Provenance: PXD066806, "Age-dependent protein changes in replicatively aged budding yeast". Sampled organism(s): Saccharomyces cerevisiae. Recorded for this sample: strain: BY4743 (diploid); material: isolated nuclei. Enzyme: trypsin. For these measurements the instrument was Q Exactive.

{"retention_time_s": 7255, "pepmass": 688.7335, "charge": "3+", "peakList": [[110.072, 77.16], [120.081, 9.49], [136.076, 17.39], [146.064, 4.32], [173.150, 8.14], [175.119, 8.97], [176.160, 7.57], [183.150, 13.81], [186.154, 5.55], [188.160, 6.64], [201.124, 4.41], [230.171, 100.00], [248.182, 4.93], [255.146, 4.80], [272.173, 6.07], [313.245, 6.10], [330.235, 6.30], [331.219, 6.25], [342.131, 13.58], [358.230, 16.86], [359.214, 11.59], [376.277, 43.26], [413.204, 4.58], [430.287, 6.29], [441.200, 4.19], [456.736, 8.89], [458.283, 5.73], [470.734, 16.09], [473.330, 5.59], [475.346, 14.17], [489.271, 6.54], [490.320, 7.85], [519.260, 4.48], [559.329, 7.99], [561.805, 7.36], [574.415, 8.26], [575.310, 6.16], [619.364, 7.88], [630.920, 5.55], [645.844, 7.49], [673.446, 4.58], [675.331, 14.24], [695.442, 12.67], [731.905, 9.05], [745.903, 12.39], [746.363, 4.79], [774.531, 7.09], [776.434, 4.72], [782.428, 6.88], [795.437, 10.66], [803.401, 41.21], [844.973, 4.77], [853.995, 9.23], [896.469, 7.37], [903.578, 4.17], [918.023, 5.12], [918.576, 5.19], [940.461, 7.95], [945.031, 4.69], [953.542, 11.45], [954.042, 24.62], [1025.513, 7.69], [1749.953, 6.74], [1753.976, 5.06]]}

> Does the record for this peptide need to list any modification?
Yes, it has a TMT 6/10/11-plex tag on the N-terminus, a TMT 6/10/11-plex tag on K6 and a TMT 6/10/11-plex tag on K12.

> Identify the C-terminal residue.
That is lysine (K).

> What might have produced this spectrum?
(tmt)-QMADEK(tmt)ESLVVK(tmt) (99%)

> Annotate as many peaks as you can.
ion	m/z
whole tag	230.17
a1	330.24
b1	358.23
y1	376.28
y2	475.35
b2	489.27
y3	574.42
y7++	630.92
b7++	645.84
b4	675.33
y8++	695.44
b9++	745.90
y5	774.53
b10++	795.44
b11++	844.97
y11++	854.00
y6	903.58

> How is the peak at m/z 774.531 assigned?
The peak at m/z 774.531 is the ion y5, which here means the last 5 residues (SLVVK), charge 1+.

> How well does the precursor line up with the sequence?
Theoretical m/z = 688.7374, thus error = -5.7 ppm.